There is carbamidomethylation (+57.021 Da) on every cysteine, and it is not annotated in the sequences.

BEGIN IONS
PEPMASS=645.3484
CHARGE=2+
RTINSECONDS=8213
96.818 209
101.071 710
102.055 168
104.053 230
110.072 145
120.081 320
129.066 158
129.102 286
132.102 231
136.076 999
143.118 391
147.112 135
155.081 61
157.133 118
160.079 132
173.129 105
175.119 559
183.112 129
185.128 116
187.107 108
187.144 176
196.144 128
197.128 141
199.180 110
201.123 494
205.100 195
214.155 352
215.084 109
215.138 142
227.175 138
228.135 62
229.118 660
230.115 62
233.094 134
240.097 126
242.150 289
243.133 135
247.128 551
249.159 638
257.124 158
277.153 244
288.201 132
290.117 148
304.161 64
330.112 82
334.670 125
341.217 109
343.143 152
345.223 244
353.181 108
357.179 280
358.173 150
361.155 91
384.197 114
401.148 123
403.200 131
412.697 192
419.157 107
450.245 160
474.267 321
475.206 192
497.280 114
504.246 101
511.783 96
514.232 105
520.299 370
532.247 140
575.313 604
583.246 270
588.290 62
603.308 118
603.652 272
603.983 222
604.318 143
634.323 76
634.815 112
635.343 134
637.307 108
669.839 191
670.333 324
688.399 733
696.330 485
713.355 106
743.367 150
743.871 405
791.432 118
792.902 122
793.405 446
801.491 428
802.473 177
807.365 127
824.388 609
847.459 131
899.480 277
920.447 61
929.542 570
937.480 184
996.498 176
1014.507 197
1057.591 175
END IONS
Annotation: y1+ at 175.12, y2+ at 304.16, y4+ at 474.27, y5+ at 575.31, y6+ at 688.40, y7+ at 801.49, y8+ at 929.54, y9+ at 1057.59, b2+ at 233.09, b3+ at 361.16, y9-H2O++ at 520.30, b2-H2O+ at 215.08, b3-H2O+ at 343.14, a2+ at 205.10, int. TQQ at 358.17, Imm-Q at 101.07, Imm-E at 102.06, Imm-M at 104.05
Interpretation: MTQQLLTGLER (prob. 99%)
Modifications: none
Precursor error: +1.0 ppm
Intensity explained: 25%
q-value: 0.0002
Neutral mass: 1288.682 Da
Order not fixed by the main ion series: M1-T2, G8-L9

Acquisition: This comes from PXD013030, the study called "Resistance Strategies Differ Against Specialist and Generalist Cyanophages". Sample conditions: organism: Synechococcus; treatment: uninfected. The digest was prepared with trypsin. The fragmentation method was HCD, and the measurements were made on Q Exactive.